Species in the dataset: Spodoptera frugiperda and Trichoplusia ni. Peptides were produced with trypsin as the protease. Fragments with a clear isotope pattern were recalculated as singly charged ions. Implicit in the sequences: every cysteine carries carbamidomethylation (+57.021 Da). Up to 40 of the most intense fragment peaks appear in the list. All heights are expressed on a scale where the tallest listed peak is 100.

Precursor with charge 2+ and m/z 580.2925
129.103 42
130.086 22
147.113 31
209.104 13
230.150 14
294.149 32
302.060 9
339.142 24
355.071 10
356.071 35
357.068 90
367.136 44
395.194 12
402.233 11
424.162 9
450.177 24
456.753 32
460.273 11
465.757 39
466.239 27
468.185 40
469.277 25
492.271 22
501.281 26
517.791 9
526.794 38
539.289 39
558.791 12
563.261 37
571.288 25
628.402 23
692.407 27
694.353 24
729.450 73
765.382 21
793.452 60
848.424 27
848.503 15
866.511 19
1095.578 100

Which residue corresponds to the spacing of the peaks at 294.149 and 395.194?
The peaks are 101.045 apart, matching threonine (T) with residue mass 101.048.

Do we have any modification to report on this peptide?
Yes, modified as follows: carbamylation on the N-terminus and oxidation on M9.

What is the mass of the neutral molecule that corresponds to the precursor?
1158.570 Da; that is (m/z − 1.00728) times 2.

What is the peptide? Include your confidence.
#1 [Carbamyl]-DAHTIIATM[Oxidation]K - 85%
#2 something else - 15%

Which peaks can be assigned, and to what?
{"y1-H2O": 129.103, "y1-NH3": 130.086, "y1": 147.113, "int(AH)": 209.104, "y2-CH4SO": 230.150, "y2": 294.149, "a3": 339.142, "b3": 367.136, "y3": 395.194, "y4-CH4SO": 402.233, "b4-H2O": 450.177, "y8-H2O^2": 456.753, "y8^2": 465.757, "y4": 466.239, "b4": 468.185, "y9-CH4SO^2": 469.277, "y9-H2O^2": 492.271, "y9^2": 501.281, "b5-H2O": 563.261, "parent-H2O^2": 571.288, "y6-CH4SO": 628.402, "y6": 692.407, "b6": 694.353, "y7-CH4SO": 729.450, "b7": 765.382, "y7": 793.452, "b8-H2O": 848.424, "y8-CH4SO": 866.511}

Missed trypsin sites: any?
There are none.

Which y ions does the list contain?
y1, y2, y3, y4, y6, y7, y8 and y9.